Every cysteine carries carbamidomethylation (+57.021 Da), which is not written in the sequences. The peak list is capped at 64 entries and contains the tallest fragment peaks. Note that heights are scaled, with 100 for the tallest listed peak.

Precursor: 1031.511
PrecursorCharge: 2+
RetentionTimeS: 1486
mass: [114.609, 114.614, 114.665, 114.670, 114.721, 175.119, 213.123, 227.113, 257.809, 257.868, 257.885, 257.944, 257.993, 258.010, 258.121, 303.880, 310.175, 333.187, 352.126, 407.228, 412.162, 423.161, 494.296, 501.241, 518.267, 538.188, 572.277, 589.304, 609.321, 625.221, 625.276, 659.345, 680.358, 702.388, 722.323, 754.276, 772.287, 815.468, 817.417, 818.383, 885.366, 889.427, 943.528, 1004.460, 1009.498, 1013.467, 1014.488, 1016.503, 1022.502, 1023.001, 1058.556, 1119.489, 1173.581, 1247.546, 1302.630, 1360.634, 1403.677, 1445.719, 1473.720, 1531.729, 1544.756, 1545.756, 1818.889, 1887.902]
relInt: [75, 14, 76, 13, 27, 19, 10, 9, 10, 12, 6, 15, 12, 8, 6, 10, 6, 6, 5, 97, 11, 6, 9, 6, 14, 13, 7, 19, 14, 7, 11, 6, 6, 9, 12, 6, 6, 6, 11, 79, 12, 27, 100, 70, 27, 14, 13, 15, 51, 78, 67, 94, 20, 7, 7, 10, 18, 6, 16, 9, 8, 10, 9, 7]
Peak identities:
y1 +R	175.119
y3 +SA	333.187
y5 +GQ	518.267
y6 +A	589.304
y7 +I	702.388
y8 +L	815.468
y9 +Q	943.528
y10 +D	1058.556
y11 +D	1173.581
y12 +E	1302.630
y13 +T	1403.677
y14 +Q	1531.729
y17 +TSV	1818.889
b6	659.345
b8 +TE	889.427
b9 +D	1004.460
b10 +D	1119.489
b11 +Q	1247.546
b12 +L	1360.634
b13 +I	1473.720
b14 +A	1544.756
b18	1887.902
y5-NH3	501.241
y6-NH3	572.277
b2-NH3	227.113
a13	1445.719
prec-H2O 2+	1022.502
prec-NH3 2+	1023.001
b14 isotope	1545.756
Candidates, best first: {"SRTSVQTEDDQLIAGQSAR": "99%"}
PTMs: none
Formula: C82H140N28O34

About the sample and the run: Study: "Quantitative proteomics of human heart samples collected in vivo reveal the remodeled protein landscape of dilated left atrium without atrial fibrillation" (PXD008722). The sample was taken from Homo sapiens. Sample details: material: right atrium biopsy; clinical group: mitral valve regurgitation; fraction: 2. The peptides result from digestion with trypsin. Data were collected with HCD fragmentation on Q Exactive.